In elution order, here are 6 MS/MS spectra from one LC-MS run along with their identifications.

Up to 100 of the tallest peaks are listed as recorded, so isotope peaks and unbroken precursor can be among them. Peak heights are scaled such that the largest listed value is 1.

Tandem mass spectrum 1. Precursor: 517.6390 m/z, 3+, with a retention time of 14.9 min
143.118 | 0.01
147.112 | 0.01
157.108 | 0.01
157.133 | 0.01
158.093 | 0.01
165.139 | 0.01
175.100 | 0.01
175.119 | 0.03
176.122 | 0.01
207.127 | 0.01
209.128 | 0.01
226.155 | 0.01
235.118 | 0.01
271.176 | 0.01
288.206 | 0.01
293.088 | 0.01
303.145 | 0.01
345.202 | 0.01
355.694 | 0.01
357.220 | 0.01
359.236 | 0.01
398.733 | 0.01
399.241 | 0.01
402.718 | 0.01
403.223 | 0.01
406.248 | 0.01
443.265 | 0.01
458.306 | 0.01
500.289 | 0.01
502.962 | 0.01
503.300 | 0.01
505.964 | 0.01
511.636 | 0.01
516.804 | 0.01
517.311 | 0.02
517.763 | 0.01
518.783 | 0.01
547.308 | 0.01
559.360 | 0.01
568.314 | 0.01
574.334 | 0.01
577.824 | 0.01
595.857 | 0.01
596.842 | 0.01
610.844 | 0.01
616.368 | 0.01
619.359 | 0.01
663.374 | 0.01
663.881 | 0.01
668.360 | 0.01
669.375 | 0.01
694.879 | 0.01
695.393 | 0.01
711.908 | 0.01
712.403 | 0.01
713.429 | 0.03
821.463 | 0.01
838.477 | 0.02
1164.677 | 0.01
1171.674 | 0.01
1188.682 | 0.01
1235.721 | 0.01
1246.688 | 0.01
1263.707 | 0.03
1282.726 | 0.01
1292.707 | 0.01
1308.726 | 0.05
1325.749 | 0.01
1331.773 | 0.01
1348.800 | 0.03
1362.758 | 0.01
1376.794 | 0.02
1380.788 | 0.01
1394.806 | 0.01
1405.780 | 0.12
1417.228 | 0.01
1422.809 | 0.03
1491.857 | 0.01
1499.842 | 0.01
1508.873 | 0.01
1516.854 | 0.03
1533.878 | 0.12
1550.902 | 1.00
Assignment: KPHRYRPGTVALR
Confidence: fairly high
Precursor error: -0.1 ppm | Bond coverage: 8 of 12
Peak labels: 157.108 = y1-18 | 158.093 = y1-17 | 175.119 = y1 | 176.122 = y1 13C | 209.128 = b2-17 | 226.155 = b2 | 271.176 = y2-17 | 288.206 = y2 | 345.202 = b3-18 | 357.220 = y7^2 | 359.236 = y3 | 458.306 = y4 | 511.636 = precursor-18^3 | 547.308 = b9^2 | 559.360 = y5 | 596.842 = b10^2 | 711.908 = y12^2 | 713.429 = y7 | 838.477 = b6 | 1171.674 = y10-17 | 1246.688 = b11-17 | 1263.707 = b11 | 1308.726 = y11-17 | 1325.749 = y11 | 1348.800 = a12 | 1376.794 = b12 | 1405.780 = y12-17 | 1422.809 = y12 | 1550.902 = precursor

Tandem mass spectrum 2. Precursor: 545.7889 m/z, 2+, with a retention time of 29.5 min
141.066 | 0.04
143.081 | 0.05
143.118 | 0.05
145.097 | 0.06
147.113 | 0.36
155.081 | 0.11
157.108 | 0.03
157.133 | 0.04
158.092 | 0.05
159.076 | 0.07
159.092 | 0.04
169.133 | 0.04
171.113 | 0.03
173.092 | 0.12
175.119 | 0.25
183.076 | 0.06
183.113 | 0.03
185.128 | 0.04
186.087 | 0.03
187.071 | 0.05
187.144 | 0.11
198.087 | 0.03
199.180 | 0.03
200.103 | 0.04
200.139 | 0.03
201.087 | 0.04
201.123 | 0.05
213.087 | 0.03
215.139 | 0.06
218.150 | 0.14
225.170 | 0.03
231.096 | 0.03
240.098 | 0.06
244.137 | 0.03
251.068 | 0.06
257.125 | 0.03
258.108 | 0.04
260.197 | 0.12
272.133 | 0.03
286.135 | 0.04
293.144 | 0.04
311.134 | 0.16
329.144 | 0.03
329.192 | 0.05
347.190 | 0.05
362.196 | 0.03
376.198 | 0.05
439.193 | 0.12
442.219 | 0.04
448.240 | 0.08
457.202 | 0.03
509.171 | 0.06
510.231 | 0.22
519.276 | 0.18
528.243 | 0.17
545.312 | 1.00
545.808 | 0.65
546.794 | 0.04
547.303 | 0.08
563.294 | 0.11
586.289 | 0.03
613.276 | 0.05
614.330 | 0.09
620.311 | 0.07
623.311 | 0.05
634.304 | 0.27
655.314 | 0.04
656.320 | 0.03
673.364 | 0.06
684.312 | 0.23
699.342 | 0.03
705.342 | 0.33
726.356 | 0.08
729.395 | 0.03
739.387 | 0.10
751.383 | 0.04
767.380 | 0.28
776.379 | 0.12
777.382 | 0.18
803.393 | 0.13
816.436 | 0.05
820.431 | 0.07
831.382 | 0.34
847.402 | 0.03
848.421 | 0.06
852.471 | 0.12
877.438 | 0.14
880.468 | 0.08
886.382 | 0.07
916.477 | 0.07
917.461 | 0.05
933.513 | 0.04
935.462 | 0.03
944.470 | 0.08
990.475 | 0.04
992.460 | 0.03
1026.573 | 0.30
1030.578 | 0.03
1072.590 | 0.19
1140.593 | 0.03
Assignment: RDM(ox)PPAFIK
Confidence: high
Precursor error: -0.8 ppm | Bond coverage: 5 of 8
Peak labels: 147.113 = y1 | 244.137 = a2 | 260.197 = y2 | 272.133 = b2 | 613.276 = b5 | 620.311 = b6-64 | 656.320 = a6 | 684.312 = b6 | 767.380 = b7-64 | 831.382 = b7 | 880.468 = b8-64 | 944.470 = b8
Likely co-fragmented peptide: RLFPTGGSVR (2+), giving 175.119 = y1 | 673.364 = y7 | 816.436 = b8 | 820.431 = y8 | 933.513 = y9

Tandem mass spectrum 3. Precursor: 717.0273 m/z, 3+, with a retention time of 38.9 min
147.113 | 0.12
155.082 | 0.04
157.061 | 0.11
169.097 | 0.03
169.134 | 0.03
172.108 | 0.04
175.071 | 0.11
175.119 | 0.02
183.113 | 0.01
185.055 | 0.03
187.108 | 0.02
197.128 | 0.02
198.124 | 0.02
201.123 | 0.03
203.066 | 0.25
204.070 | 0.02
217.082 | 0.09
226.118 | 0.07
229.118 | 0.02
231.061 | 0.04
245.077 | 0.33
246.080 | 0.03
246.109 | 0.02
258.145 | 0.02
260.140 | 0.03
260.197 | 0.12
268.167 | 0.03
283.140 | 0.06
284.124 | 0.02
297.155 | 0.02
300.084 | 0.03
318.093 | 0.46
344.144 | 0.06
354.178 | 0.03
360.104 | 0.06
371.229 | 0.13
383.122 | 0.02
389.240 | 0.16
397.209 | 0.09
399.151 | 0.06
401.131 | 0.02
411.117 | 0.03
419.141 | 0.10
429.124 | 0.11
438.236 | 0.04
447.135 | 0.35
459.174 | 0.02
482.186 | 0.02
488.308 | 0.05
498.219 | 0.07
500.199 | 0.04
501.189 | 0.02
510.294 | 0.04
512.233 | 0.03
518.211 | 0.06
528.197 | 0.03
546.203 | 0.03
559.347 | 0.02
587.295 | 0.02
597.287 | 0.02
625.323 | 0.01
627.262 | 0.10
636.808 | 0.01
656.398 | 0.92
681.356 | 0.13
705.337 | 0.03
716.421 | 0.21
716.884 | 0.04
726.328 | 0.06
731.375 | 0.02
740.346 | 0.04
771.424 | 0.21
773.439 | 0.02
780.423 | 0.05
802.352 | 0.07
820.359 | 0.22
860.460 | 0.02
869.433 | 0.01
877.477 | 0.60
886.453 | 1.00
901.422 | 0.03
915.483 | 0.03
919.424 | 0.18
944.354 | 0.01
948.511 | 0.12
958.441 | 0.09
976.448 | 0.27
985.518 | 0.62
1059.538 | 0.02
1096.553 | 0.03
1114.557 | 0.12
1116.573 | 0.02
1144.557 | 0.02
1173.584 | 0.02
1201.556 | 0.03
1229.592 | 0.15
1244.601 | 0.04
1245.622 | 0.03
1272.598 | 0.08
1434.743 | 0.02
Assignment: ESGRFQDVGPQAPVGSVYQK
Confidence: high
Precursor error: +0.0 ppm | Bond coverage: 11 of 19
Peak labels: 147.113 = y1 | 217.082 = b2 | 246.109 = a3 | 258.145 = y2-17 | 268.167 = int APV | 283.140 = int GPQ | 297.155 = int PQA | 354.178 = int GPQA | 438.236 = y3 | 636.808 = b12^2 | 681.356 = y6 | 705.337 = b6 | 780.423 = y7 | 802.352 = b7-18 | 820.359 = b7 | 860.460 = y8-17 | 877.477 = y8 | 901.422 = b8-18 | 919.424 = b8 | 948.511 = y9 | 958.441 = b9-18 | 976.448 = b9 | 1059.538 = y10-17 | 1201.556 = b11 | 1244.601 = a12 | 1272.598 = b12
Likely co-fragmented peptide: SDDEVDDPAVELK (2+), giving 203.066 = b2 | 260.197 = y2 | 318.093 = b3 | 389.240 = y3 | 447.135 = b4 | 488.308 = y4 | 546.203 = b5 | 559.347 = y5 | 656.398 = y6 | 771.424 = y7 | 886.453 = y8 | 944.354 = b9 | 985.518 = y9 | 1114.557 = y10 | 1229.592 = y11

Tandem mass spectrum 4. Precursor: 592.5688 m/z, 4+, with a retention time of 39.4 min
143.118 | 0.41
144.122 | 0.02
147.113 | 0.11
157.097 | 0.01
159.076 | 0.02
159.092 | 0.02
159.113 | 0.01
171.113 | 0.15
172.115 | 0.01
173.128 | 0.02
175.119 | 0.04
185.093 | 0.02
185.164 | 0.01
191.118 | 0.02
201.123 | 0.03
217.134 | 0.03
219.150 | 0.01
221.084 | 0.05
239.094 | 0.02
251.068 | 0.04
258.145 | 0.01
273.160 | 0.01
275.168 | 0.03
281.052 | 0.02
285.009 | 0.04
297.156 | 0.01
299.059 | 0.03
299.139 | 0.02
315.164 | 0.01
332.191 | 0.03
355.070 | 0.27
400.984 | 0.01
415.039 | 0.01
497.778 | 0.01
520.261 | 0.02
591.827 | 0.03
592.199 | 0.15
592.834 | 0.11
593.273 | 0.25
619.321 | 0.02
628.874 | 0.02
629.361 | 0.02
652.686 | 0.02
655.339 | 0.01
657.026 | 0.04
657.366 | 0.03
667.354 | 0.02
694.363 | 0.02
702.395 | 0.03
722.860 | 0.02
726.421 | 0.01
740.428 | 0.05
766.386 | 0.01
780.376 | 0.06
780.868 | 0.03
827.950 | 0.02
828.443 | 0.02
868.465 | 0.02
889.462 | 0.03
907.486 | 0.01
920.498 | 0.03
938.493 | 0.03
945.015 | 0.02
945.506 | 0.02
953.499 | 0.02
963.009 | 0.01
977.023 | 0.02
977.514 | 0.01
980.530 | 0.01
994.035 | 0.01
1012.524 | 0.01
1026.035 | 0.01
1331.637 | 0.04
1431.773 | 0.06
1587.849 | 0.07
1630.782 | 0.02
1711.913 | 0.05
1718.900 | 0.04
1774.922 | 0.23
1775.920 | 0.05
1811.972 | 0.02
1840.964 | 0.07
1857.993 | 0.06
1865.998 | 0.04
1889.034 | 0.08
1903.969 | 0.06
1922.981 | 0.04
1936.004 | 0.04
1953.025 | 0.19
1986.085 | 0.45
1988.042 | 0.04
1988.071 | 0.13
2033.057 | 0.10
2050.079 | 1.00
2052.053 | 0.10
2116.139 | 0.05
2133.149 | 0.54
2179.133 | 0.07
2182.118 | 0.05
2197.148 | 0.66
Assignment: AVFPSIVGRPRHQGVM(ox)VGMGQK
Confidence: fairly high
Precursor error: -0.1 ppm | Bond coverage: 9 of 21
Peak labels: 143.118 = a2 | 144.122 = a2 13C | 147.113 = y1 | 157.097 = int VG | 171.113 = b2 | 172.115 = b2 13C | 173.128 = int SI-28 | 185.093 = int PS | 201.123 = int SI | 258.145 = y2-17 | 275.168 = y2 | 315.164 = y3-17 | 332.191 = y3 | 520.261 = y5 | 619.321 = y6 | 945.015 = y18-64^2 | 977.023 = y18^2 | 1865.998 = y17 | 1889.034 = y18-64 | 1936.004 = y18-17 | 1953.025 = y18 | 1986.085 = y19-64 | 2033.057 = y19-17 | 2050.079 = y19 | 2133.149 = y20-64 | 2179.133 = y20-18 | 2197.148 = y20

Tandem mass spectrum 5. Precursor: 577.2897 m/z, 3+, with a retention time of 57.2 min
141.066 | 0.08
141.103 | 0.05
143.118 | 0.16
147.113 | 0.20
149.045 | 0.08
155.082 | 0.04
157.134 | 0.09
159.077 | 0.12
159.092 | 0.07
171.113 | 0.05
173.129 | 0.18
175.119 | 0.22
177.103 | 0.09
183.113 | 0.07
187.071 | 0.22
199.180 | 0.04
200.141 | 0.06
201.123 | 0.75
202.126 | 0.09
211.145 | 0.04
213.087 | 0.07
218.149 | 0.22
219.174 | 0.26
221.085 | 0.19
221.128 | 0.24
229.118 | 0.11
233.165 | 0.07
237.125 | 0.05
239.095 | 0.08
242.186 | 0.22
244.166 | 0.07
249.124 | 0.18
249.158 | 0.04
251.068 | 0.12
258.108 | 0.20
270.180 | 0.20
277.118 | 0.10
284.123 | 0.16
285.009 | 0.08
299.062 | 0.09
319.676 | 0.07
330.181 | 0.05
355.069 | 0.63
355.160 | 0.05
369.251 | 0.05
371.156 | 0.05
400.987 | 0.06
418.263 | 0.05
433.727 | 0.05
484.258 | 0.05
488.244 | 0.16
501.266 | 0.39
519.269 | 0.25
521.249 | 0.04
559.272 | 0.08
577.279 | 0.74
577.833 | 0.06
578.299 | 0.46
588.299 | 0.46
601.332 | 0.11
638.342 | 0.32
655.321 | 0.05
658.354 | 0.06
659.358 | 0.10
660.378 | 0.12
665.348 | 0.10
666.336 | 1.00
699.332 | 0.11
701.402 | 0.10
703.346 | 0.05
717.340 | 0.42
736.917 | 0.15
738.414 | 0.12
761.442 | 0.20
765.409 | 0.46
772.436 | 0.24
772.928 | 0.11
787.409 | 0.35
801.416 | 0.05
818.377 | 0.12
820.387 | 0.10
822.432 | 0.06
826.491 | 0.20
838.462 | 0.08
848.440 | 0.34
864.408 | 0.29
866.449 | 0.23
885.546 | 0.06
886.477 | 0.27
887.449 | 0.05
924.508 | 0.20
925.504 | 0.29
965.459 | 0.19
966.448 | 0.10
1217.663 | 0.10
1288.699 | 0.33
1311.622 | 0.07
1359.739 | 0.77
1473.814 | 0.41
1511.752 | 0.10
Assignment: SRGFAFVTFESPADAK
Confidence: high
Precursor error: +0.1 ppm | Bond coverage: 9 of 15
Peak labels: 147.113 = y1 | 200.141 = y2-18 | 201.123 = y2-17 | 202.126 = y2-17 13C | 218.149 = y2 | 258.108 = int ADA | 284.123 = int PAD | 355.160 = int PADA | 371.156 = int SPAD | 433.727 = b8^2 | 501.266 = y5 | 519.269 = b5 | 588.299 = y6 | 638.342 = a6 | 666.336 = b6 | 717.340 = y7 | 765.409 = b7 | 838.462 = a8 | 848.440 = b8-18 | 864.408 = y8 | 866.449 = b8 | 965.459 = y9

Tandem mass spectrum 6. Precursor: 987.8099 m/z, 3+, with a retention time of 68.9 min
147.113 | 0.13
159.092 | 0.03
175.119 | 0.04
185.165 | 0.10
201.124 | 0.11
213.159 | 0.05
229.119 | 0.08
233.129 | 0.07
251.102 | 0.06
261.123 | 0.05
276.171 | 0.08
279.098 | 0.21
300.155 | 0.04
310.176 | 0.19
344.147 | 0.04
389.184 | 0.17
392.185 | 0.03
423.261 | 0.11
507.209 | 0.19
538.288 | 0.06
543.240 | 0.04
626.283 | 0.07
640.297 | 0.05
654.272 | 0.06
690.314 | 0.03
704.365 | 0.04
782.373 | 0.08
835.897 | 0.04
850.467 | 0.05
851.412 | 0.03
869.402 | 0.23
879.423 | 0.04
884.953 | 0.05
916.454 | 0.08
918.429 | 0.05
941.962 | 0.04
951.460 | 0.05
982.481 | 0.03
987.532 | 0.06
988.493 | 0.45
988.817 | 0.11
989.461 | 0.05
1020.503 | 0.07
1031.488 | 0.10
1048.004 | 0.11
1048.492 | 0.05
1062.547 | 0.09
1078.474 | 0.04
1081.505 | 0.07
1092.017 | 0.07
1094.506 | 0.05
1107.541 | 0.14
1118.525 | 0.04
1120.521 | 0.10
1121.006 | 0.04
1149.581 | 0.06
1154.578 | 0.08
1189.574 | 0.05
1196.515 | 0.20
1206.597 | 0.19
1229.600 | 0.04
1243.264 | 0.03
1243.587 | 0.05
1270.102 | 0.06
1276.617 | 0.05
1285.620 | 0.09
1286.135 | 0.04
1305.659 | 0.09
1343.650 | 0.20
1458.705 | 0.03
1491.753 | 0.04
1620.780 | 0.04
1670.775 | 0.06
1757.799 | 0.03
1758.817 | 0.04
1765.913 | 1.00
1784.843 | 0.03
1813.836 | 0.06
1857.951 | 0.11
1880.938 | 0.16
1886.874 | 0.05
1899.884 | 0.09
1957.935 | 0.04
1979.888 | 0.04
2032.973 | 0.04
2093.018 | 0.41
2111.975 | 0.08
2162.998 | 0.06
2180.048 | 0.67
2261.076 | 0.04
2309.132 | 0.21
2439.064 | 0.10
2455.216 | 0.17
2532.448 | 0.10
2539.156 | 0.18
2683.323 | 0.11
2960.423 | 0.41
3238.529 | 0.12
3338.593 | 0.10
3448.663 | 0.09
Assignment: YDLDFKSPDDPSRYISPDQLADLYK
Confidence: high
Precursor error: -0.0 ppm | Bond coverage: 16 of 24
Peak labels: 147.113 = y1 | 201.124 = int IS | 229.119 = int DL | 251.102 = a2 | 276.171 = int FK | 279.098 = b2 | 300.155 = int LAD | 310.176 = y2 | 344.147 = int DLD | 392.185 = b3 | 423.261 = y3 | 507.209 = b4 | 538.288 = y4 | 626.283 = a5 | 640.297 = int PDQLAD | 654.272 = b5 | 704.365 = y12-18^2 | 782.373 = b6 | 850.467 = y7 | 869.402 = b7 | 1062.547 = y9 | 1120.521 = b19^2 | 1149.581 = y10 | 1154.578 = y20^2 | 1196.515 = b10 | 1276.617 = y22-18^2 | 1285.620 = y22^2 | 1765.913 = y15 | 1880.938 = y16 | 1899.884 = b16 | 1979.888 = b17-17 | 2093.018 = y18 | 2111.975 = b18 | 2180.048 = y19 | 2455.216 = y21 | 2539.156 = b22 | 2683.323 = y23

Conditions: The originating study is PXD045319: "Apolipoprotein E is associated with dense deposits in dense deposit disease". Sample: Homo sapiens. The study compares the glomerular proteome of two forms of C3 glomerulopathy, dense deposit disease and C3 glomerulonephritis, to explain why deposits appear dense only in dense deposit disease. Glomeruli were laser-microdissected from kidney biopsies of patient cases and controls and analysed by label-free LC-MS/MS. Experimental condition: material: laser-microdissected glomeruli (FFPE kidney biopsy); clinical group: C3 glomerulonephritis. Enzyme: trypsin.